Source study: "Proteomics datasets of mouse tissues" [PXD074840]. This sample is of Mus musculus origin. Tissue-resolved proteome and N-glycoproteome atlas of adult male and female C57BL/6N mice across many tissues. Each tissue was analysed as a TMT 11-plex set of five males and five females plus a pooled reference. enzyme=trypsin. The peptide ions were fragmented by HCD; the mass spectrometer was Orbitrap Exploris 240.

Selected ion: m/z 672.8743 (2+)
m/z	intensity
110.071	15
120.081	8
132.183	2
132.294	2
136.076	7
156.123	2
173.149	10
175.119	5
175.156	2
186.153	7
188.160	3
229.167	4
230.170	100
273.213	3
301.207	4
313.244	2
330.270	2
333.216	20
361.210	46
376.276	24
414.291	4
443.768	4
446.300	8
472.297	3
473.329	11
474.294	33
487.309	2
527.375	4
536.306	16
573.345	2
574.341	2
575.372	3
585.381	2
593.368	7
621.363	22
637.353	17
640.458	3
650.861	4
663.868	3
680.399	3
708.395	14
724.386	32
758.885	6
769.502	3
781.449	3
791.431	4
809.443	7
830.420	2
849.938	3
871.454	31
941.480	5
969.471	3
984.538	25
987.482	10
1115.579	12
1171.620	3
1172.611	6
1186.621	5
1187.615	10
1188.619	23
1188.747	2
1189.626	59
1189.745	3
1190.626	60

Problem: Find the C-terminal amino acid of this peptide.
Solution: Lysine, symbol K.

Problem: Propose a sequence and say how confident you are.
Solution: [TMT6plex]-MLFSTC[Carbamidomethyl]K[TMT6plex]
Probability: 0.99

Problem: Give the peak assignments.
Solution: 120.081 (F immonium) | 230.170 (tag ion) | 333.216 (a1) | 361.210 (b1) | 376.276 (y1) | 446.300 (a2) | 474.294 (b2) | 536.306 (y2) | 593.368 (a3) | 621.363 (b3) | 637.353 (y3) | 663.868 (p-H2O(2+)) | 680.399 (a4) | 708.395 (b4) | 724.386 (y4) | 781.449 (a5) | 791.431 (b5-H2O) | 809.443 (b5) | 871.454 (y5) | 941.480 (a6) | 969.471 (b6) | 984.538 (y6)

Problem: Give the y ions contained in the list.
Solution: y1, y2, y3, y4, y5 and y6.